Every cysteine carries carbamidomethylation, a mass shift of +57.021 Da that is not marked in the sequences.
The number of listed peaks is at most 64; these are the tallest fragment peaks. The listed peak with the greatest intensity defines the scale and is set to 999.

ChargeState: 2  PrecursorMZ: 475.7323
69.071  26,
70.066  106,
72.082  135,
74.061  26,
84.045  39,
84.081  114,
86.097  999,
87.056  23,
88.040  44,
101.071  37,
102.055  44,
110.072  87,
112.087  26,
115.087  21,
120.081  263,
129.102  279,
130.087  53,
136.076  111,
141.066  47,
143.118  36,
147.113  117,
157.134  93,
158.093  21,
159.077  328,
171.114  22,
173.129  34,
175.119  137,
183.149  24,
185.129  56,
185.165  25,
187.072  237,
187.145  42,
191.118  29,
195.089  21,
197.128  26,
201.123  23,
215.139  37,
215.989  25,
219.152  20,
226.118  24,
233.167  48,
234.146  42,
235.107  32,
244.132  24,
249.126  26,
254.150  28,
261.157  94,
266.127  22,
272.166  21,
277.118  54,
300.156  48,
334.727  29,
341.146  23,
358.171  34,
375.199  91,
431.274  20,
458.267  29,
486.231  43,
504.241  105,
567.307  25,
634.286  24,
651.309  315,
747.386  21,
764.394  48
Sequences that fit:
  DAIFENNK - very strong, 99%
PTMs: none
Share of listed intensity explained: 70%
Cleavages seen: 6 of 7
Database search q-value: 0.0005
Protein match: Polymorphic outer membrane protein (Esi_0064_0066, D8LRB1)
Position in protein: 201-208
Measured neutral mass: 949.450 Da
Ions assigned:
- 84.05: imm(E-H2O)
- 84.08: imm(K-NH3)
- 86.10: imm(L/I)
- 87.06: imm(N)
- 88.04: a1
- 102.06: imm(E)
- 120.08: imm(F)
- 129.10: y1-H2O
- 130.09: y1-NH3
- 147.11: y1
- 157.13: internal AI-CO
- 159.08: a2
- 185.13: internal AI
- 187.07: b2
- 244.13: y2-NH3
- 249.13: internal FE-CO
- 261.16: y2
- 277.12: internal FE
- 300.16: b3
- 358.17: y3-NH3
- 375.20: y3
- 486.23: y4-H2O
- 504.24: y4
- 634.29: y5-NH3
- 651.31: y5
- 764.39: y6

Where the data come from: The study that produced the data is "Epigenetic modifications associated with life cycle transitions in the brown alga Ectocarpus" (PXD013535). The material is from Ectocarpus siliculosus. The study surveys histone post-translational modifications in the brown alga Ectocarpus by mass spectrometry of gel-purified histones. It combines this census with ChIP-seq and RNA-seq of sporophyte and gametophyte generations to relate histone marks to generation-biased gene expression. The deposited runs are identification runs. Histones acid-extracted from isolated nuclei, TCA-precipitated, separated on 14% SDS-PAGE; bands excised and digested with trypsin/LysC (or chymotrypsin, ArgC, elastase); nanoLC-MS/MS on Q Exactive HF-X or TripleTOF 6600, Mascot search. Experimental condition: strain: Ec32; material: histones from isolated nuclei; extract: acid-extracted histones, SDS-PAGE gel band, protease digest. For digestion, trypsin was used. Which instrument and fragmentation? Q Exactive HF-X and HCD.